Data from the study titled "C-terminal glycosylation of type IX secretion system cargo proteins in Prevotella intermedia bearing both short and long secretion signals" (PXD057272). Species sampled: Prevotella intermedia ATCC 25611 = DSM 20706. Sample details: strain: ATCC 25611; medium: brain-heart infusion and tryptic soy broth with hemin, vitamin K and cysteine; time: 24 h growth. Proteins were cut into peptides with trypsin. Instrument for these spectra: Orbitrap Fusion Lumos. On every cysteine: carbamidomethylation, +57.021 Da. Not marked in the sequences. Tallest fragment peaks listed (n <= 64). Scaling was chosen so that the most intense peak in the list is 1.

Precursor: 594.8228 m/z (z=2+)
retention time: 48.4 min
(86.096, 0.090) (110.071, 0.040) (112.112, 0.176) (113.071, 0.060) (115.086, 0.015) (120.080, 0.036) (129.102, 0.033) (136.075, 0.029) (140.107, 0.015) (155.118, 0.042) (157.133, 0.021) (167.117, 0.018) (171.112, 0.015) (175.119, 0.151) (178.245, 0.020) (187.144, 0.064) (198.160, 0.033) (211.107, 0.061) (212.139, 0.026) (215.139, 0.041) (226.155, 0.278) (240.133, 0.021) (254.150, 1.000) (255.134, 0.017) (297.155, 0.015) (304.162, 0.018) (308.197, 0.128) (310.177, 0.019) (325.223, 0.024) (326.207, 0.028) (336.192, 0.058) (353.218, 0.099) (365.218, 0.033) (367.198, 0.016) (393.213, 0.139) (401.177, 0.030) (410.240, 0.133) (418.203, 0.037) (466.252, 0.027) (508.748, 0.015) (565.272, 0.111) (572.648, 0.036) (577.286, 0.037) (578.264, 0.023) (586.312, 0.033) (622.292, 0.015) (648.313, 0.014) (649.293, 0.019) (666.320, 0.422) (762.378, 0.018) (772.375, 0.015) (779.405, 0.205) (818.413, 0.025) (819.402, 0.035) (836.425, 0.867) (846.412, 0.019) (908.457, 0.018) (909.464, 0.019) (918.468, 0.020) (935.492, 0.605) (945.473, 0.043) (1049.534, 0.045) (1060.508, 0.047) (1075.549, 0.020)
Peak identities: 86.096 imm L/I, 112.112 a1, 120.080 imm F, 140.107 b1, 171.112 int(GL), 175.119 y1, 187.144 int(LT-CO), 215.139 int(LT), 226.155 a2, 254.150 b2, 304.162 y2, 325.223 a3, 336.192 b3-NH3, 353.218 b3, 393.213 b4-NH3, 401.177 y3-NH3, 410.240 b4, 418.203 y3, 565.272 y4, 586.312 parent-NH3 2+, 648.313 y5-H2O, 649.293 y5-NH3, 666.320 y5, 762.378 y6-NH3, 779.405 y6, 818.413 y7-H2O, 819.402 y7-NH3, 836.425 y7, 918.468 y8-NH3, 935.492 y8, 1049.534 y9
Proposed peptide: [Delta:H(2)C(2)]-INVGLTFNER [0.85]
Precursor error: +1.0 ppm
Explained intensity: 83%
Precursor neutral mass: 1187.631 Da
Order taken from the database: none